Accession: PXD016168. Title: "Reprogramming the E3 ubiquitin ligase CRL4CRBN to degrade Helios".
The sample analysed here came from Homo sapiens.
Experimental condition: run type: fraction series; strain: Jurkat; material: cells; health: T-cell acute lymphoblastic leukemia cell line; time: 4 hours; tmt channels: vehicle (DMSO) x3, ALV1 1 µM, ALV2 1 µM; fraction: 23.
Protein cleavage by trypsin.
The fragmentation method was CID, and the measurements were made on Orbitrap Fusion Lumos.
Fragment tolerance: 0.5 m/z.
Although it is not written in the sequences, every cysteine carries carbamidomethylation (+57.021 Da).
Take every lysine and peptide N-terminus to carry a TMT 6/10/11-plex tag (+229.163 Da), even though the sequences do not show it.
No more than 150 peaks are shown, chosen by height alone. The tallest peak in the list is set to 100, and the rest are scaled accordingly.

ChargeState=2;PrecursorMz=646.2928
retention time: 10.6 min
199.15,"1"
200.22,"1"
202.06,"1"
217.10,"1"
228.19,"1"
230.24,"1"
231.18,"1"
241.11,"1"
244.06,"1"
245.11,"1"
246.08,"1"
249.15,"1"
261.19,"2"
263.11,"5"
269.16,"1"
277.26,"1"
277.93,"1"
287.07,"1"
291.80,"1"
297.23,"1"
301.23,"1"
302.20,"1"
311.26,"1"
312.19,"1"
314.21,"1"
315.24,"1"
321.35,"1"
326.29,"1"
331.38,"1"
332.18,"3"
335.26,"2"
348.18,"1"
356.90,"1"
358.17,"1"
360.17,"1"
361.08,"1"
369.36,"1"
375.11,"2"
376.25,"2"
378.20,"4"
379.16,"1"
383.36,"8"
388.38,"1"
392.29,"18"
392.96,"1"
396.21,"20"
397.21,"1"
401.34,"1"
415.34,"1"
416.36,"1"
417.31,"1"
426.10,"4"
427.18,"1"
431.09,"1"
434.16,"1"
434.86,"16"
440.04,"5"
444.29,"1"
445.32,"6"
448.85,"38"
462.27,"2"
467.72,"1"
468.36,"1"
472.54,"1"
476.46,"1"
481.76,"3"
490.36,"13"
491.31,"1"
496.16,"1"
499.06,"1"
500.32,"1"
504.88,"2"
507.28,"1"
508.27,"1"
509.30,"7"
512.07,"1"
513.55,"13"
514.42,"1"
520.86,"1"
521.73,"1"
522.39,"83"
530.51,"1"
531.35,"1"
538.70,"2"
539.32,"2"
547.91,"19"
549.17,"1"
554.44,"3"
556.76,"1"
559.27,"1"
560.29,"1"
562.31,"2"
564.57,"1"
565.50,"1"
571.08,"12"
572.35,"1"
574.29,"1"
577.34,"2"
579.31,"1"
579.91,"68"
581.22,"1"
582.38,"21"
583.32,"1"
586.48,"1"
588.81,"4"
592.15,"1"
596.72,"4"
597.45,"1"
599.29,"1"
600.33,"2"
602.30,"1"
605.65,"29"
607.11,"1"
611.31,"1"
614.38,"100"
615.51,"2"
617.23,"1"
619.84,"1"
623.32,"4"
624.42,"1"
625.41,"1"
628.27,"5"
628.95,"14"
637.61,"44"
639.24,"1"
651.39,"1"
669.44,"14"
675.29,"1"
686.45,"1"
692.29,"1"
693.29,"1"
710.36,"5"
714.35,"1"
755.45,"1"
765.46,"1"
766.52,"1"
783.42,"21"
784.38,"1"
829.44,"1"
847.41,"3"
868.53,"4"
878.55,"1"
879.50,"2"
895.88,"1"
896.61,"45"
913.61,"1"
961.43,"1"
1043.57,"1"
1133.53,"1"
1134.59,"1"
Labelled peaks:
  378.20 y3-H2O
  379.16 y3-H2O iso1
  392.29 b5²⁺
  396.21 y3
  397.21 y3 iso1
  445.32 b2
  448.85 b6²⁺
  509.30 y4
  513.55 b7-H2O²⁺
  522.39 b7²⁺
  554.44 a3
  571.08 b8-H2O²⁺
  579.91 b8²⁺
  582.38 b3
  583.32 b3 iso1
  623.32 y5
  624.42 y5 iso1
  637.61 parent-H2O²⁺
  669.44 b4
  710.36 y6
  783.42 b5
  784.38 b5 iso1
  847.41 y7
  868.53 a6
  896.61 b6
Peptide call: TNHSNIM[Oxidation]DD
Match confidence: 0.99
Calculated monoisotopic mass: 1290.5713 Da
Intensity explained: 58%
Bonds covered: 7 of 8
From protein: COP9 signalosome complex subunit 2 (COPS2, P61201)
Organism: Homo sapiens
Neutral mass: 1290.571 Da